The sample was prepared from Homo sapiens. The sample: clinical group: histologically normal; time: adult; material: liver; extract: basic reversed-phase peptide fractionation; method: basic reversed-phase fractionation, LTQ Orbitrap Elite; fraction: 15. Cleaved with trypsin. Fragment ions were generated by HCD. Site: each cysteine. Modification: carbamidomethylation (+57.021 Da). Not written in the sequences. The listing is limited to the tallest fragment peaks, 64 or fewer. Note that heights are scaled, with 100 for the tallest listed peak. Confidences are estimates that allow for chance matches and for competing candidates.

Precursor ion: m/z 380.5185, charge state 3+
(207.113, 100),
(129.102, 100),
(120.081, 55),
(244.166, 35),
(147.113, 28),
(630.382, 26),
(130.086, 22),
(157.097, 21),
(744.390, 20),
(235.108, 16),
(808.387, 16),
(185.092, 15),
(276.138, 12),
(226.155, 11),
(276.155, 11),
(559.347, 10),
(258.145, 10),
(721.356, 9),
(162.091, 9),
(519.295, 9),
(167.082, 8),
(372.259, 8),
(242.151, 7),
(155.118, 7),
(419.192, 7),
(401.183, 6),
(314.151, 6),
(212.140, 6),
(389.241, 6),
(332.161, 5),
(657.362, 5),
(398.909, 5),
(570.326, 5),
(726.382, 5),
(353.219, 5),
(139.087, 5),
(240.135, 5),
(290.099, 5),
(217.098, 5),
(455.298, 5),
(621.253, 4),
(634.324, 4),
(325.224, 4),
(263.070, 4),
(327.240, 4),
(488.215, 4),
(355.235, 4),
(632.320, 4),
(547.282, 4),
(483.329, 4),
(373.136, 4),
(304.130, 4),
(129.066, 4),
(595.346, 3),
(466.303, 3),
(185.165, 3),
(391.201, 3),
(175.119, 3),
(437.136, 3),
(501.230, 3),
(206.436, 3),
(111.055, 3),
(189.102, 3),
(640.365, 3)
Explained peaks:
mz,ion
129.102,y1-H2O
120.081,F immonium
244.166,y2
147.113,y1
130.086,y1-NH3
157.097,a2
744.390,y7-CH4SO
808.387,y7
185.092,b2
226.155,y2-H2O
721.356,y6
519.295,y4
167.082,b2-H2O
372.259,y3
419.192,b4
401.183,b4-H2O
314.151,b3-H2O
332.161,b3
570.326,y5-CH4SO
290.099,int SSD
455.298,y4-CH4SO
621.253,b6
634.324,y5
488.215,b5-H2O
355.235,y3-NH3
437.136,int SSDM[+15.9949]
Leading candidate: PSFSSDM[+15.9949]KPK
Match probability: 99%
Calculated mass: 1138.5329 Da
Protein's organism: Homo sapiens
Neutral mass: 1138.534 Da
Order not shown by the fragments: P1-S2